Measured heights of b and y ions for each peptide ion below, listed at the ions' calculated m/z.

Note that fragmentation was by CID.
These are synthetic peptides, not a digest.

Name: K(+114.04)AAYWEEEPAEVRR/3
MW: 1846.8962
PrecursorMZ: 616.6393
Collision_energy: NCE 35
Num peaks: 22
215.648 3 y3 2+
314.182 5 b2
364.214 12 y6 2+
385.219 9 b3
428.735 7 y7 2+
430.288 1 y3
493.257 7 y8 2+
548.283 3 b4
557.778 4 y9 2+
559.331 4 y4
561.249 2 b8 2+
650.818 14 y10 2+
727.421 3 y6
732.349 35 y11 2+
734.362 2 b5
759.349 2 b12 2+
767.868 100 y12 2+
803.386 13 y13 2+
837.400 2 b13 2+
863.405 2 b6
992.447 2 b7
1121.490 1 b8

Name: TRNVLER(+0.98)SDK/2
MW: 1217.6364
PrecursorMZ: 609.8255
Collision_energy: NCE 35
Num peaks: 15
258.156 2 b2
262.140 9 y2
349.172 100 y3
372.199 2 b3
471.267 6 b4
506.257 17 y4
584.352 18 b5
635.299 3 y5
713.394 41 b6
748.384 3 y6
847.452 1 y7
870.479 7 b7
957.511 5 b8
961.495 3 y8
1072.538 19 b9

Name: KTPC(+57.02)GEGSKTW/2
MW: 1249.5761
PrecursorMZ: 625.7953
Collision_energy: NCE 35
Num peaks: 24
205.097 8 y1
230.150 17 b2
306.145 31 y2
409.179 5 b8 2+
434.240 5 y3
462.698 4 y8 2+
473.227 7 b9 2+
487.233 4 b4
511.224 90 y9 2+
521.272 3 y4
523.750 64 b10 2+
544.255 4 b5
561.748 46 y10 2+
578.293 16 y5
673.297 6 b6
707.336 2 y6
730.319 3 b7
764.357 13 y7
817.351 20 b8
924.388 6 y8
945.446 69 b9
1021.441 100 y9
1046.494 3 b10
1122.488 18 y10

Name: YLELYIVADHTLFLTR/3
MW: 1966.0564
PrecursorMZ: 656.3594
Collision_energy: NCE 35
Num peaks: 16
277.155 7 b2
406.197 4 b3
501.772 1 y8 2+
519.281 3 b4
536.319 4 y4
537.291 6 y9 2+
586.825 3 y10 2+
643.367 9 y11 2+
682.345 1 b5
716.380 2 b12 2+
724.898 11 y12 2+
781.440 20 y13 2+
795.429 1 b6
846.456 100 b14 2+
894.497 1 b7
902.504 6 y15 2+

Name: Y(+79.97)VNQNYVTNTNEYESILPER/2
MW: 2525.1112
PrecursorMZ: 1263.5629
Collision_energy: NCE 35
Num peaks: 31
401.214 68 y3
514.298 80 y4
585.207 7 b4
627.382 8 y5
699.250 8 b5
714.414 35 y6
783.376 1 y13 2+
843.457 27 y7
862.313 26 b6
961.382 35 b7
971.463 2 y16 2+
1006.520 32 y8
1035.492 7 y17 2+
1062.429 10 b8
1092.514 16 y18 2+
1135.563 16 y9
1142.048 2 y19 2+
1176.472 12 b9
1249.606 16 y10
1277.520 2 b10
1350.654 34 y11
1391.563 2 b11
1464.697 39 y12
1520.605 15 b12
1565.744 100 y13
1664.813 44 y14
1683.669 8 b13
1812.711 16 b14
1827.876 16 y15
1899.743 2 b15
1941.919 9 y16

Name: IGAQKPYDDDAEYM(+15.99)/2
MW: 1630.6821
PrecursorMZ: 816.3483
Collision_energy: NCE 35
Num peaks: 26
242.150 2 b3
329.117 44 y2
370.208 16 b4
458.159 4 y3
498.303 20 b5
529.196 7 y4
587.772 5 b11 2+
595.356 3 b6
631.748 2 y10 2+
644.223 7 y5
652.294 24 b12 2+
695.777 9 y11 2+
731.296 9 y12 2+
733.825 55 b13 2+
758.420 10 b7
759.250 19 y6
873.446 19 b8
874.277 9 y7
988.473 15 b9
1037.340 1 y8
1103.500 19 b10
1134.393 53 y9
1174.537 34 b11
1262.488 24 y10
1303.580 100 b12
1466.643 41 b13

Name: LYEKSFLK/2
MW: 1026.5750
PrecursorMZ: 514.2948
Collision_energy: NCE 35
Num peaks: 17
147.113 2 y1
260.197 4 y2
277.155 22 b2
376.221 6 y6 2+
384.700 1 b6 2+
406.197 6 b3
407.265 5 y3
441.242 1 b7 2+
457.753 55 y7 2+
494.297 21 y4
534.292 2 b4
621.324 3 b5
622.392 29 y5
751.435 100 y6
768.393 4 b6
881.477 24 b7
914.498 16 y7

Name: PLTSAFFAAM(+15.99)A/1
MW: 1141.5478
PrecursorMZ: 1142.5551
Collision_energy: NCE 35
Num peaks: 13
379.165 2 y4
399.224 2 b4
470.261 7 b5
526.233 10 y5
617.329 30 b6
673.301 17 y6
744.339 16 y7
764.398 31 b7
831.371 6 y8
835.435 61 b8
906.472 100 b9
932.418 10 y9
1053.507 94 b10

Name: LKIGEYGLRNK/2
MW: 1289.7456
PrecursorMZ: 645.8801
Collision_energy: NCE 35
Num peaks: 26
242.186 30 b2
261.156 6 y2
271.171 1 b5 2+
355.270 27 b3
375.716 1 y6 2+
412.292 4 b4
417.257 10 y3
437.755 6 b8 2+
440.238 3 y7 2+
468.749 8 y8 2+
515.806 10 b9 2+
525.291 99 y9 2+
530.341 9 y4
541.334 17 b5
572.827 17 b10 2+
587.362 33 y5
589.338 49 y10 2+
704.398 10 b6
750.426 53 y6
761.419 3 b7
874.503 7 b8
879.468 16 y7
936.490 99 y8
1030.604 11 b9
1049.574 100 y9
1144.647 6 b10

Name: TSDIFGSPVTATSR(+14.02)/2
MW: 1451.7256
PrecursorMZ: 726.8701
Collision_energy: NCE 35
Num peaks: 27
276.167 4 y2
304.114 24 b3
373.214 1 y7 2+
377.214 8 y3
416.730 3 y8 2+
417.198 25 b4
445.241 2 y9 2+
448.251 7 y4
518.775 8 y10 2+
549.299 14 y5
564.266 36 b5
575.317 8 y11 2+
621.288 8 b6
648.367 5 y6
676.346 2 y13 2+
708.320 93 b7
745.420 99 y7
805.373 3 b8
832.452 27 y8
889.474 100 y9
904.441 6 b9
1005.489 3 b10
1036.542 89 y10
1076.526 9 b11
1149.626 4 y11
1177.573 5 b12
1264.606 5 b13

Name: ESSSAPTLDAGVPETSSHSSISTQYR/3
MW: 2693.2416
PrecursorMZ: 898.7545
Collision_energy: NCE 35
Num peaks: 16
427.722 2 y7 2+
462.183 2 b5
654.321 2 y5
790.371 28 y14 2+
839.905 2 y15 2+
868.416 8 y16 2+
941.469 2 y8
961.448 16 y18 2+
1017.990 4 y19 2+
1068.514 2 y20 2+
1115.521 2 b12
1117.040 100 y21 2+
1152.559 6 y22 2+
1196.075 3 y23 2+
1239.591 2 y24 2+
1579.735 1 y14

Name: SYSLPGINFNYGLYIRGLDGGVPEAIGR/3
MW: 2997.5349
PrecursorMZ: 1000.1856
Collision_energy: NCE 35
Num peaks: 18
338.135 1 b3
642.357 2 y6
648.855 1 y13 2+
786.928 2 y15 2+
843.470 1 y16 2+
855.468 5 y9
871.981 3 y17 2+
953.513 2 y18 2+
970.495 1 y10
1010.534 2 y19 2+
1084.068 5 y20 2+
1141.090 21 y21 2+
1179.100 2 b22 2+
1197.632 2 y22 2+
1226.143 5 y23 2+
1227.626 4 b23 2+
1274.669 100 y24 2+
1374.727 3 y26 2+

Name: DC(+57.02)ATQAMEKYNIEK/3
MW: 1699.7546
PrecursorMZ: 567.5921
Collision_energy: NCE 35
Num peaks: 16
276.065 12 b2
347.102 2 b3
448.150 1 b4
462.245 1 y7 2+
503.282 3 y4
527.766 4 y8 2+
627.313 6 y10 2+
647.245 2 b6
656.768 2 b11 2+
666.346 2 y5
677.837 30 y11 2+
713.356 100 y12 2+
777.832 3 b13 2+
778.286 4 b7
793.371 1 y13 2+
794.441 1 y6